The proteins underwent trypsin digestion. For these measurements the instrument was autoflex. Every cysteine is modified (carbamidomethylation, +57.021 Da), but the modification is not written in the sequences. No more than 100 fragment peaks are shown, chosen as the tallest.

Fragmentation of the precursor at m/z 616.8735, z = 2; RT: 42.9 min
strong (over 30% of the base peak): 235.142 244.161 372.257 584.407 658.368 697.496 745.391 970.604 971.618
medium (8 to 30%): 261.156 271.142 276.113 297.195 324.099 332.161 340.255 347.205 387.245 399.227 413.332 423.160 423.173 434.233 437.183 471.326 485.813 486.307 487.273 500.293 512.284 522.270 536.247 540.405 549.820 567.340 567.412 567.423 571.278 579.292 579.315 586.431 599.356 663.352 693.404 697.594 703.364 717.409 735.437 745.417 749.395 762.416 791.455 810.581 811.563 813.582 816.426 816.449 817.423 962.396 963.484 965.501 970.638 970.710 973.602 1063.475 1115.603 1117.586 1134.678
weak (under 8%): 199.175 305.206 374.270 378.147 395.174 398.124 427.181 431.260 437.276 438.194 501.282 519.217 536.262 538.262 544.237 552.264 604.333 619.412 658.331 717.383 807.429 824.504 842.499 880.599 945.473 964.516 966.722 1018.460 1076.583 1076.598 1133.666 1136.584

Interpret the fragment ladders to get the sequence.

Given a precursor m/z of 616.8735 and a charge of 2+, the neutral mass equals 1231.732 Da.

Beginning at water plus a proton (19.018), read the y ions from the C-terminus:
y2 244.161: +225.143 = a gap that could be K + P
y3 372.257: +128.096 = K
y4 471.326: +99.069 = V
y5 584.407: +113.081 = L/I
y6 697.496: +113.089 = L/I
y7 810.581: +113.085 = L/I
y8 970.604: +160.023 = C(+57.02)
y9 1133.666: +163.062 = Y
The last y ion falls 99.07 short of MH+, which corresponds to V

b ions read from the N-terminal end; the starting point is a proton (1.007):
b 423.173: +422.166 = an open gap
b 536.247: +113.074 = L/I
b 762.416: +226.169 = maybe L/I + L/I

That gives VYCLLLVK[gap 225.143]; these steps do not settle the rest. L stands for leucine or isoleucine, which have the same mass.

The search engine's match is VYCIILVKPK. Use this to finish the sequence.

Gap 225.143 -> PK (225.148)
The whole peptide comes to 1231.736 Da, against 1231.732 measured.

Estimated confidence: confident, 99%
Peak assignments: y6 (697.50), y8 (970.60), a2 (235.14), y3 (372.26), y5 (584.41), y2 (244.16), y8 2+ (485.81), y4 (471.33), y7 (810.58), b3 (423.17), internal YCI (437.18), y9 2+ (567.34), internal IIL (340.26), b4 (536.25), b6 (762.42), a3 (395.17), y9 (1133.67)